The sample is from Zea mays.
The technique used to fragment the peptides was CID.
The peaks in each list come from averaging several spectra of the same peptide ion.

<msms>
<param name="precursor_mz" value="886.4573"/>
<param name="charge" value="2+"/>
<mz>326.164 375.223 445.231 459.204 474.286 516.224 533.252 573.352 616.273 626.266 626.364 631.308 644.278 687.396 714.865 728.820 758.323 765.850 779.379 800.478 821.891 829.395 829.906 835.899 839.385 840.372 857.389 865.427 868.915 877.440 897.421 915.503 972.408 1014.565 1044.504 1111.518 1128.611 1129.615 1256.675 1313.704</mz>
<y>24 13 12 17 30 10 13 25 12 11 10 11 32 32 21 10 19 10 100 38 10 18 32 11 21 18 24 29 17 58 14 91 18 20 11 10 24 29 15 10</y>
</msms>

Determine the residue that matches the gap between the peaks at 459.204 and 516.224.
With a residue mass of 57.021, glycine (G) matches the gap of 57.020.

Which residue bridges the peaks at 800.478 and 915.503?
Taking the difference yields 115.025, in agreement with aspartate (D), residue mass 115.027.

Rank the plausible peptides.
LTEN(+0.98)GQNVDLNVVLDK
Confidence: 99%

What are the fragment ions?
375.22: y3+, 474.29: y4+, 573.35: y5+, 687.40: y6+, 800.48: y7+, 915.50: y8+, 1014.57: y9+, 1128.61: y10+, 1256.68: y11+, 1313.70: y12+, 714.87: y13++, 779.38: y14++, 829.91: y15++, 459.20: b4+, 516.22: b5+, 644.28: b6+, 758.32: b7+, 857.39: b8+, 972.41: b9+, 326.16: b3-H2O+, 626.27: b6-H2O+, 839.39: b8-H2O+, 840.37: b8-NH3+, 829.40: a8+, 877.44: p-H2O++, 1129.62: y10+ M+1